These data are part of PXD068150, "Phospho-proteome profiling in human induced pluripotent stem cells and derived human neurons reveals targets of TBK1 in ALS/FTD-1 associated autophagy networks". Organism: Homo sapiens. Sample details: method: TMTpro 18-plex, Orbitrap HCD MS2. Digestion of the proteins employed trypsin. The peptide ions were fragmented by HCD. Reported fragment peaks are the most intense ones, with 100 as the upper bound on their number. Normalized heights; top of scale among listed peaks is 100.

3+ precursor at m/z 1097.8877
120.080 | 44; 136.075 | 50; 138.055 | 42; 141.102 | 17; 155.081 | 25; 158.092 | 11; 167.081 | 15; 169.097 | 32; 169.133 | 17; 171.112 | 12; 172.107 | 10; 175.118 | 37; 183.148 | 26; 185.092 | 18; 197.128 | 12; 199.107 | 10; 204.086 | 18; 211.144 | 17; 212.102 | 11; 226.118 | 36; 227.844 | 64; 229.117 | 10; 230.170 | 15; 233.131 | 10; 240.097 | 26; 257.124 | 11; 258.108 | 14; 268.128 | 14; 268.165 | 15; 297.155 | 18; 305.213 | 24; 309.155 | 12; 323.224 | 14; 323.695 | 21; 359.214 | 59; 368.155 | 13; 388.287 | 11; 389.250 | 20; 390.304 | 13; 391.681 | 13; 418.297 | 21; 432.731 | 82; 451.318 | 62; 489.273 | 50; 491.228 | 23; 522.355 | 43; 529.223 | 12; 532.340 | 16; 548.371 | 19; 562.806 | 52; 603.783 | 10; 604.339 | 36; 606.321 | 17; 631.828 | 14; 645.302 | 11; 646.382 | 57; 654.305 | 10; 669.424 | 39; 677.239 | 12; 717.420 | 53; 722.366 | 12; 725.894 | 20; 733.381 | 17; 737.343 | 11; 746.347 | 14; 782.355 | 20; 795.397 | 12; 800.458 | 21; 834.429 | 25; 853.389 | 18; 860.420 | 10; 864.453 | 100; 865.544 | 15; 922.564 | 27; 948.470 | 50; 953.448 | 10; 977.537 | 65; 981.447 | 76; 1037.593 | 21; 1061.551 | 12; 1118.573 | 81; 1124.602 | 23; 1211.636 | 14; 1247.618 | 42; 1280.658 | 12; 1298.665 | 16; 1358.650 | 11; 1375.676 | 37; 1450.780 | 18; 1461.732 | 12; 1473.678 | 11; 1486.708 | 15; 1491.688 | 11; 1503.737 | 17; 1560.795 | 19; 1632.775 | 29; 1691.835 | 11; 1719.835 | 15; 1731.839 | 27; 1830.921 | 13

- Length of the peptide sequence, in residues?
  The peptide has 26 residues.

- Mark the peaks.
  175.118 y_1; 389.250 y_3; 604.339 y_5; 733.381 y_6; 834.429 y_7; 948.470 y_8; 1061.551 y_9; 1118.573 y_10; 1247.618 y_11; 1375.676 y_12; 1503.737 y_13; 1632.775 y_14; 1731.839 y_15; 1830.921 y_16; 418.297 b_1; 532.340 b_2; 646.382 b_3; 717.420 b_4; 864.453 b_5; 977.537 b_6; 1124.602 b_7; 1211.636 b_8; 1298.665 b_9; 1461.732 b_10; 1560.795 b_11; 158.092 y_1-NH3; 1358.650 y_12-NH3; 1486.708 y_13-NH3; 800.458 b_5-CH4SO; 1280.658 b_9-H2O; 390.304 a_1; 171.112 int GL; 229.117 int VE; 240.097 int EQ-H2O; 257.124 int QQ; 258.108 int EQ; 120.080 imm. F; 136.075 imm. Y; 305.213 whole tag

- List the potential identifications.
  - [+304.2071]-INNAM[+15.9949]IFSSYVVEQQEGLNTESQTLR (0.99)

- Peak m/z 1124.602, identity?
  The identity of the m/z 1124.602 peak is b_7: the first 7 residues (INNAMIF), charge 1+.

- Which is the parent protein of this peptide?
  Zinc finger protein 462 (ZNF462, Q96JM2), residues 953 to 978.

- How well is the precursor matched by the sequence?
  The m/z should be 1097.8877 in theory, so the error is 0.0 ppm.

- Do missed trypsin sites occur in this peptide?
  No site was missed.